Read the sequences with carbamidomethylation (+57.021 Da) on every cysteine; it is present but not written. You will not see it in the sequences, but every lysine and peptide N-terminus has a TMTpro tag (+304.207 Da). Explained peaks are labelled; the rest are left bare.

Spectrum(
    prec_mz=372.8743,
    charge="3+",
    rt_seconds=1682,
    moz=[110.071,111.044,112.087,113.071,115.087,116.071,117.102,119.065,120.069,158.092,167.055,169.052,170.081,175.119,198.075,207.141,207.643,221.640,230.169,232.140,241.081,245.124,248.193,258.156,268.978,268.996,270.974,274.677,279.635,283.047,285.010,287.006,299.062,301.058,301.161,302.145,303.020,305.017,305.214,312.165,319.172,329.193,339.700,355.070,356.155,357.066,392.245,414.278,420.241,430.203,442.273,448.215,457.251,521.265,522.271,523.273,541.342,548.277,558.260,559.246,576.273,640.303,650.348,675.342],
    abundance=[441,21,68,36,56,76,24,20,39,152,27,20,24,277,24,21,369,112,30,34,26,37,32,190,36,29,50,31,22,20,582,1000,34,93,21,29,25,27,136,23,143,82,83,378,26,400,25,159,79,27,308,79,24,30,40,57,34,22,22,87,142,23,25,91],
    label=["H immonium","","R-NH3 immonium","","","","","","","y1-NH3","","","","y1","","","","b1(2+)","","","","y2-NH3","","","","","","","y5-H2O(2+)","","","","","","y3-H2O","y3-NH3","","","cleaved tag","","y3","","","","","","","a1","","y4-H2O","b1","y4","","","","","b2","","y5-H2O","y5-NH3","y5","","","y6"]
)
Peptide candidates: {"HVQEGSR": "99%"}
Modified residues: only the fixed ones
Theoretical neutral mass: 1115.6008 Da
Precursor error: +0.2 ppm
Share of listed intensity explained: 36%
Bond coverage: 5 of 6
Source protein: NHS-like protein 1 (NHSL1, Q5SYE7)
Organism: Homo sapiens
Residues the ladder does not order: G5-S6

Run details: The sample is from Homo sapiens. The study asks how a gain-of-function mutation in the ubiquitin ligase adaptor KLHL24 causes heart failure. It compares patient-derived induced pluripotent stem cell cardiomyocytes carrying the mutation with gene-repaired isogenic controls by TMT proteomics, and patient left ventricle tissue with control tissue by label-free proteomics. Digestion: trypsin. Instrument and fragmentation method: Orbitrap Exploris 480, HCD.